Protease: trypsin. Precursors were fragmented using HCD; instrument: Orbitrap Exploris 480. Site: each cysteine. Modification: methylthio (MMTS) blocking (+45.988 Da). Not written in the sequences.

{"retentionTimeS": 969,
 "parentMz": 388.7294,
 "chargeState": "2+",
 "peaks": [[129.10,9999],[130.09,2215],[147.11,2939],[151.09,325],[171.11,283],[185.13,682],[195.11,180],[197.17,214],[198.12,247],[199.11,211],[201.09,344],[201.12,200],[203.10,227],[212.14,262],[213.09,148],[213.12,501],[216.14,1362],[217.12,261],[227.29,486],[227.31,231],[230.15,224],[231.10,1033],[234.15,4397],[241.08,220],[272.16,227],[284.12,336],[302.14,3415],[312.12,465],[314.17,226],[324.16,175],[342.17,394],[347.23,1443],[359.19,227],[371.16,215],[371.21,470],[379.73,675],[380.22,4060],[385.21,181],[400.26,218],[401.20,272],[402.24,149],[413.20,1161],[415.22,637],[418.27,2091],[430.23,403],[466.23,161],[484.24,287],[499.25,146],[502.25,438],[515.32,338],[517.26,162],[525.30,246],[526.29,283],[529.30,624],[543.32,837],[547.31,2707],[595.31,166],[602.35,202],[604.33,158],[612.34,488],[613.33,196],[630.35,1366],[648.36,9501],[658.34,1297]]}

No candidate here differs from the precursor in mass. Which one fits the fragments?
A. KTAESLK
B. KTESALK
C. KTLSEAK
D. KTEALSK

D, i.e. KTEALSK.

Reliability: very strong, 99%
Annotation:
| m/z | ion |
|---|---|
| 129.10 | y1-H2O |
| 130.09 | y1-NH3 |
| 147.11 | y1 |
| 185.13 | int(AL) |
| 201.09 | int(EA) |
| 201.12 | y4-NH3++ |
| 203.10 | int(TE-CO) |
| 212.14 | b2-H2O |
| 213.09 | int(TE-H2O) |
| 213.12 | b2-NH3 |
| 216.14 | y2-H2O |
| 217.12 | y2-NH3 |
| 230.15 | b2 |
| 231.10 | int(TE) |
| 234.15 | y2 |
| 272.16 | b5++ |
| 284.12 | int(TEA-H2O) |
| 302.14 | int(TEA) |
| 314.17 | int(EAL) |
| 342.17 | b3-NH3 |
| 347.23 | y3 |
| 359.19 | b3 |
| 379.73 | prec-H2O++ |
| 380.22 | prec-NH3++ |
| 400.26 | y4-H2O |
| 401.20 | int(EALS) |
| 402.24 | a4 |
| 413.20 | b4-NH3 |
| 415.22 | int(TEAL) |
| 418.27 | y4 |
| 430.23 | b4 |
| 515.32 | a5 |
| 525.30 | b5-H2O |
| 526.29 | b5-NH3 |
| 529.30 | y5-H2O |
| 543.32 | b5 |
| 547.31 | y5 |
| 602.35 | a6 |
| 612.34 | b6-H2O |
| 630.35 | b6 |
| 648.36 | y6 |